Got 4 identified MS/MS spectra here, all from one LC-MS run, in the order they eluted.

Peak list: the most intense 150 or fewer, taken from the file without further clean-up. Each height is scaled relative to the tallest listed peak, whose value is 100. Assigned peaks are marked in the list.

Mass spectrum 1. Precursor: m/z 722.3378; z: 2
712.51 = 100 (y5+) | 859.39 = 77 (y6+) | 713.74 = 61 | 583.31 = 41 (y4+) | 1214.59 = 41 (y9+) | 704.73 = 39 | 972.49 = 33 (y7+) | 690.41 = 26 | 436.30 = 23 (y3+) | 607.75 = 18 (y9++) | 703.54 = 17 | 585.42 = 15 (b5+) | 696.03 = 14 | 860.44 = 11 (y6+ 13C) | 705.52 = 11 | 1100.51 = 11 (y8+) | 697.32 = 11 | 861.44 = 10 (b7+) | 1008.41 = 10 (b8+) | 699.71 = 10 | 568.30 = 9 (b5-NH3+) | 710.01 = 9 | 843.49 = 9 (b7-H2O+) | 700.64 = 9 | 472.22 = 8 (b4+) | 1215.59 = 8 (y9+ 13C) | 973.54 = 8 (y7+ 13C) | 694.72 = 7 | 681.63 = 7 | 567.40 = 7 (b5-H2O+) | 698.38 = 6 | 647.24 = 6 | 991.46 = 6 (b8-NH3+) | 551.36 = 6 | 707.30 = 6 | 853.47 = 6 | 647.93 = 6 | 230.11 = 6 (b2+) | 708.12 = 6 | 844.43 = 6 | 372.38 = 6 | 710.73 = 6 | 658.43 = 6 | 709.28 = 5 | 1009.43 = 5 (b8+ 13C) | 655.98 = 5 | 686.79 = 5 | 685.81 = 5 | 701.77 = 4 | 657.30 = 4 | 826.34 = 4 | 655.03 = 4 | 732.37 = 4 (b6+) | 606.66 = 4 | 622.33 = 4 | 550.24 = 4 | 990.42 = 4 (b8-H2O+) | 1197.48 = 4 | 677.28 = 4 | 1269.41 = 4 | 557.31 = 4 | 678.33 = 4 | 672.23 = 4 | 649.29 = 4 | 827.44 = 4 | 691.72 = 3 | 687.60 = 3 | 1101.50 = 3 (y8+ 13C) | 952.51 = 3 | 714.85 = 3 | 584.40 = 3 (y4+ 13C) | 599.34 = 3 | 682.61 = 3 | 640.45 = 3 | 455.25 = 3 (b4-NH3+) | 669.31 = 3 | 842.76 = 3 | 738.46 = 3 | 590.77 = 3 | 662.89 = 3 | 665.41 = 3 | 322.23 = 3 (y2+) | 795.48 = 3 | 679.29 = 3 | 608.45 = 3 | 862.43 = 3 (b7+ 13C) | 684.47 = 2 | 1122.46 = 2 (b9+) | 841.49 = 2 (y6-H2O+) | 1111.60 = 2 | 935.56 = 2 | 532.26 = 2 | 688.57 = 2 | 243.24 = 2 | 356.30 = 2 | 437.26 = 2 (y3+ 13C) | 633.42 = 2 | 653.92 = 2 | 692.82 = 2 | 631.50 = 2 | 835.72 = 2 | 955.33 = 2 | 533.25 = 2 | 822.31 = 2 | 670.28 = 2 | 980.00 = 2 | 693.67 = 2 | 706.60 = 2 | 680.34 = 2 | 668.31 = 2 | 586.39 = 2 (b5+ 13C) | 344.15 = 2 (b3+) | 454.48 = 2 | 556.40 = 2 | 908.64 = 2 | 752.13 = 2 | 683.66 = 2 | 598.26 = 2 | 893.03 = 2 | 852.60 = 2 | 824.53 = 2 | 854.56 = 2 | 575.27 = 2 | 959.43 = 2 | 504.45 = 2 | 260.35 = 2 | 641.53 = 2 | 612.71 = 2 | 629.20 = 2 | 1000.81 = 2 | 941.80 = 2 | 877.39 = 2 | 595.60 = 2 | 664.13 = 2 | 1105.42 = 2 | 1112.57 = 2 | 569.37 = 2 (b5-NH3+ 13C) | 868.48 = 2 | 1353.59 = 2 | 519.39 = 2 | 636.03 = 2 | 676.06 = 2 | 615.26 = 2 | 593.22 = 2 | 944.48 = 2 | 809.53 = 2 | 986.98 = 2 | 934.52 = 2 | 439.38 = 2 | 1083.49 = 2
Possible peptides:
- TQNQLFEFNM[Oxidation]R | confident, 99%

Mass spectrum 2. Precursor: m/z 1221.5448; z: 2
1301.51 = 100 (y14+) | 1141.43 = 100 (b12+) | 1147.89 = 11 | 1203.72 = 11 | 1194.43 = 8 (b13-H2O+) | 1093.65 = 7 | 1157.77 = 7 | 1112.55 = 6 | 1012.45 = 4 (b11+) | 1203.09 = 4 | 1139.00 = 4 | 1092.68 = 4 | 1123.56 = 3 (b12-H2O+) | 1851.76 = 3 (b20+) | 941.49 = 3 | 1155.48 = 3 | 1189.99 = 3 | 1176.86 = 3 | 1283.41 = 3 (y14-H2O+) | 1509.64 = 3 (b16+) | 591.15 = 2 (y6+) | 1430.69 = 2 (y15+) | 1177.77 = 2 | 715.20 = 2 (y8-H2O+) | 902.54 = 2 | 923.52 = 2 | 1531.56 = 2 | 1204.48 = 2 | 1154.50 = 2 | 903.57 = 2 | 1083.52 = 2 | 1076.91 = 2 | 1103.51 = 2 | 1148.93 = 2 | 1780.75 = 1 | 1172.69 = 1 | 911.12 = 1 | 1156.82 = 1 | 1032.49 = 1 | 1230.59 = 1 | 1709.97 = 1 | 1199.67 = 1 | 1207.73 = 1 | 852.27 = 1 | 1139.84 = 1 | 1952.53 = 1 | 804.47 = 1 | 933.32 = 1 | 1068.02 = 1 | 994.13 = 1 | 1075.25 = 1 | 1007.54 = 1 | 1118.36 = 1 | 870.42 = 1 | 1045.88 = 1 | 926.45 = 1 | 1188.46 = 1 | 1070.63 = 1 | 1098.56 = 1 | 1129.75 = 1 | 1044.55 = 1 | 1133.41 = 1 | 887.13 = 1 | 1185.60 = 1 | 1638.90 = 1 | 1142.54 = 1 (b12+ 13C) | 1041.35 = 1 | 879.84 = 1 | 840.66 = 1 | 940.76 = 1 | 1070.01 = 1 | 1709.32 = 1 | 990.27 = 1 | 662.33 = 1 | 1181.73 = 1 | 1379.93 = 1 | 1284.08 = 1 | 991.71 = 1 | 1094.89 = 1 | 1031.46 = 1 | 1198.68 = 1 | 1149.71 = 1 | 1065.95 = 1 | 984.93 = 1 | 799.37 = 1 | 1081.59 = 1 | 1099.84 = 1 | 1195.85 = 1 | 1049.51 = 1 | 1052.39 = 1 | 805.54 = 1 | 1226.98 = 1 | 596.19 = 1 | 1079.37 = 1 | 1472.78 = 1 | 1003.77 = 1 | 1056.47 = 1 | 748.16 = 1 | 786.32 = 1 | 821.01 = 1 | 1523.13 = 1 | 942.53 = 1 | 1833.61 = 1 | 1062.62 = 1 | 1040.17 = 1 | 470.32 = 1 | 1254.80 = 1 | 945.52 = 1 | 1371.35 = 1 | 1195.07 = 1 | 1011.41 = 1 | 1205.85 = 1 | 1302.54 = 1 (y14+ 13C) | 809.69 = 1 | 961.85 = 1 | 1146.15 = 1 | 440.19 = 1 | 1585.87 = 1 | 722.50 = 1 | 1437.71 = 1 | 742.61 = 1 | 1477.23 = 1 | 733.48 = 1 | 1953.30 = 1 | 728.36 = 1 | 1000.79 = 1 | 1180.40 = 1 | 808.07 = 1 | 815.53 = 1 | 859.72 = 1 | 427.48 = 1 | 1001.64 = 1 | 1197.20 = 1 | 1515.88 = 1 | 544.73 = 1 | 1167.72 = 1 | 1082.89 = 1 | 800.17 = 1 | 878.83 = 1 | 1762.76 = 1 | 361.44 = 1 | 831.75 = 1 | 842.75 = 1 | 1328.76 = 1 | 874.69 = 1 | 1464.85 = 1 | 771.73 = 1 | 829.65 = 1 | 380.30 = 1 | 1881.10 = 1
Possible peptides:
- AAAEAPAEEATEAPAEEAAATEAAAE | fairly confident, 90%

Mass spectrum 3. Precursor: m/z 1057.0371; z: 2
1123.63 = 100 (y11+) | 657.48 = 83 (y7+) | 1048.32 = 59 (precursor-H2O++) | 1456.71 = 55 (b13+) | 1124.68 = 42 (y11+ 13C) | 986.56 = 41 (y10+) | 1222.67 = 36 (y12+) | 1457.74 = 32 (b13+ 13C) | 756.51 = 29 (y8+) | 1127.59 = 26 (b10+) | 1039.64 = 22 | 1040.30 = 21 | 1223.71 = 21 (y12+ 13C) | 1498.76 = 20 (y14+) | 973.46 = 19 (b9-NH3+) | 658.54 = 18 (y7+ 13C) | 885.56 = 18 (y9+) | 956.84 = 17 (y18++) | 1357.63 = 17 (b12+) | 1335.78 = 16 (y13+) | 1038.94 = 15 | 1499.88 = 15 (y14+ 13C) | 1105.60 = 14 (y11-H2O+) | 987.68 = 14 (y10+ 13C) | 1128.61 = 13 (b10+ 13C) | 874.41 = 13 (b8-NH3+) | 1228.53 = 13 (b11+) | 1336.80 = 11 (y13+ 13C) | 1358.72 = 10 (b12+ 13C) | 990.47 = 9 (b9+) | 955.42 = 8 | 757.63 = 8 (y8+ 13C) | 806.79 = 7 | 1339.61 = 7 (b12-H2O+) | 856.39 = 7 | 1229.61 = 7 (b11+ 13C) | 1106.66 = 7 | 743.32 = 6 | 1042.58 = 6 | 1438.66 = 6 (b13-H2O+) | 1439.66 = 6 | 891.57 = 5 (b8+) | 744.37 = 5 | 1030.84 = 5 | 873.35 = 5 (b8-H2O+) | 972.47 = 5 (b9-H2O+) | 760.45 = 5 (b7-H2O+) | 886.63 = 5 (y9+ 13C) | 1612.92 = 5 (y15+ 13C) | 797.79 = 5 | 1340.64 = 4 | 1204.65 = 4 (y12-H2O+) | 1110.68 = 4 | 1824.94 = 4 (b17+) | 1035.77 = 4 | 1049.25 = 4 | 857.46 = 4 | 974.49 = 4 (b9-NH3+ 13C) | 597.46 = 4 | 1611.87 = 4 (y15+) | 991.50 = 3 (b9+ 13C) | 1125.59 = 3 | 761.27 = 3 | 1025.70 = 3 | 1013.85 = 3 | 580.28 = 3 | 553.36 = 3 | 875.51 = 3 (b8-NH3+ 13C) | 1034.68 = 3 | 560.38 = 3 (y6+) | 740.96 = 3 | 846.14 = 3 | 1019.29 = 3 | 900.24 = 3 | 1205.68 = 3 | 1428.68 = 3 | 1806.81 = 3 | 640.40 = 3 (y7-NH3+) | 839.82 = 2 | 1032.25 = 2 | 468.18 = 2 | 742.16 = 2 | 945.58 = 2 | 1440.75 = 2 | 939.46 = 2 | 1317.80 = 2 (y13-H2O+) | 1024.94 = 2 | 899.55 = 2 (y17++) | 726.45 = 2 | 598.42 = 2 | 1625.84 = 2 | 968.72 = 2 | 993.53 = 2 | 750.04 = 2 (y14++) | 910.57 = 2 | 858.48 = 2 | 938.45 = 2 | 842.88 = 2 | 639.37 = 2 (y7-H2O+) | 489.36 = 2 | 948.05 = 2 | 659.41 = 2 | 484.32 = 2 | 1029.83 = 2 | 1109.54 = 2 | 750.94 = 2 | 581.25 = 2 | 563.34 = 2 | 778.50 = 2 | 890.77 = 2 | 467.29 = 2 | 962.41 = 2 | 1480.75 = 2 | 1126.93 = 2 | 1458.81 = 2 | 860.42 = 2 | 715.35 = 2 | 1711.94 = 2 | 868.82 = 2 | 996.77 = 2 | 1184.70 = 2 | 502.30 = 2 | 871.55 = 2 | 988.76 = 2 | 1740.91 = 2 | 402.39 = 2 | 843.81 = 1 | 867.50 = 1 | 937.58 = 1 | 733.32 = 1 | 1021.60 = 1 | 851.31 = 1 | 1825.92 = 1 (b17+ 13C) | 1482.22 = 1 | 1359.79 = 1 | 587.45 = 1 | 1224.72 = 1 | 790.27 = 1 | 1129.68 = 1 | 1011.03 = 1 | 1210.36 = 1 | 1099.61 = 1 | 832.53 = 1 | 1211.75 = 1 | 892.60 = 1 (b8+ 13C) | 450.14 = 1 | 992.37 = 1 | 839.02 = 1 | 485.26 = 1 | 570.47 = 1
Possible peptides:
- SNNGEIYLVHTEVPASLGGR | confident, 99%

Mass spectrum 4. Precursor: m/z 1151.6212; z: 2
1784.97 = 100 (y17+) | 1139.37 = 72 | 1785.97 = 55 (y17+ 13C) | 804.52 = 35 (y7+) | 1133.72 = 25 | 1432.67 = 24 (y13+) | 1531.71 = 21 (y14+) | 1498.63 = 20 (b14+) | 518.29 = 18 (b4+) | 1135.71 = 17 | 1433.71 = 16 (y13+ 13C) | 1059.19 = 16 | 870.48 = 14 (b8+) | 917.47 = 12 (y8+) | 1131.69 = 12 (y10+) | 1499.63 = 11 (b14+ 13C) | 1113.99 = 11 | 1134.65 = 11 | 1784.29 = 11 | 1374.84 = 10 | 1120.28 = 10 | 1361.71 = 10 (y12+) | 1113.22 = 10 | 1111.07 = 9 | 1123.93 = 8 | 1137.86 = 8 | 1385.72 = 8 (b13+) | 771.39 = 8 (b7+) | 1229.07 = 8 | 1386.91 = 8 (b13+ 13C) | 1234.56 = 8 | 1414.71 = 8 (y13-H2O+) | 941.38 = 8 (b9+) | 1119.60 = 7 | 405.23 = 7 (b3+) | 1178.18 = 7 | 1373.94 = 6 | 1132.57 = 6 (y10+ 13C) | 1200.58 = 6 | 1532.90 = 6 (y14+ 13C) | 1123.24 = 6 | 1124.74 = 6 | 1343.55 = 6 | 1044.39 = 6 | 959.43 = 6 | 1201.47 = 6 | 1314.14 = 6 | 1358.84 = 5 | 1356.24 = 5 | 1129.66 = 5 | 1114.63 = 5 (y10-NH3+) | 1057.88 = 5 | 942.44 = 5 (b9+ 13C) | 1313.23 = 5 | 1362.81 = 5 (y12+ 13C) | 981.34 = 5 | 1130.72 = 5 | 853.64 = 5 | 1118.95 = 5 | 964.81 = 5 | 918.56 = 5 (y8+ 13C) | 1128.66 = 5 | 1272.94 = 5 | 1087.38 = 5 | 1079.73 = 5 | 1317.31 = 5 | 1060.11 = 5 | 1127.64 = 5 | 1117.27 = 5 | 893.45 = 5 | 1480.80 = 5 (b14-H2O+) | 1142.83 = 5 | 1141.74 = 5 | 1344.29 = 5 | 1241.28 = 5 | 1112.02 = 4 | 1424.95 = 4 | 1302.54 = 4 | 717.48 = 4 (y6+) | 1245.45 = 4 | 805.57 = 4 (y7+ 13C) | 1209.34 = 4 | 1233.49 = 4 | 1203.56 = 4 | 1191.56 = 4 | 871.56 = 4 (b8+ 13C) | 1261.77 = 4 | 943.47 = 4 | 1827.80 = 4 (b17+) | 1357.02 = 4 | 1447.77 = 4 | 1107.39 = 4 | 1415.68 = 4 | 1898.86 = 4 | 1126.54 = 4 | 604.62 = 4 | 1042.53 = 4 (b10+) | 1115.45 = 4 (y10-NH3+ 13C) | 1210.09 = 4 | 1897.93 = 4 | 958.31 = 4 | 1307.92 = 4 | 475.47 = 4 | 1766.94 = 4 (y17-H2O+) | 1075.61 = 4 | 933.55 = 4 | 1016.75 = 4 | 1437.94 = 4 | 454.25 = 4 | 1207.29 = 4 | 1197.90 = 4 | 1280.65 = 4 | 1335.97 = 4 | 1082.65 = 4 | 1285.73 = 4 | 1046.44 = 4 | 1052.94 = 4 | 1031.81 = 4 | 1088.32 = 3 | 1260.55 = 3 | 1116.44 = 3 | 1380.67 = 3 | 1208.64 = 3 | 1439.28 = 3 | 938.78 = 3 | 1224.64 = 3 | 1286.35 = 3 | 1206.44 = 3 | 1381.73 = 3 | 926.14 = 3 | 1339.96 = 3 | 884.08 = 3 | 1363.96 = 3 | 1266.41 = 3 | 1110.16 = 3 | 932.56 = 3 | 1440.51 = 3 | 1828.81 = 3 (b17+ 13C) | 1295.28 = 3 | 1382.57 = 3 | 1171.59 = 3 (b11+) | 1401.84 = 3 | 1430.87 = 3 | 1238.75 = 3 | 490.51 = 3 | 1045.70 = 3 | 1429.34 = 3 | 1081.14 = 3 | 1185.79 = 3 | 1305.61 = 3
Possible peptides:
- M[Oxidation]QEIPGVVATETLISLEQSIK | fairly confident, 90%

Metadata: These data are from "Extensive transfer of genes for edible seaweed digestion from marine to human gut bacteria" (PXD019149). The sample derives from Bacteroides thetaiotaomicron. Bacteroides thetaiotaomicron strain 3731 was grown on seaweed-derived carrageenan or galactose as the sole carbon source, in triplicate. Soluble, secreted and membrane proteomes were enriched and analysed by LC-MS/MS to find proteins used in seaweed polysaccharide degradation. Sample conditions: strain: 3731. Proteins were proteolysed with trypsin. MS2 spectra: CID, acquired on LTQ Orbitrap Classic. Low-resolution MS/MS; allow 0.5 m/z on fragment masses.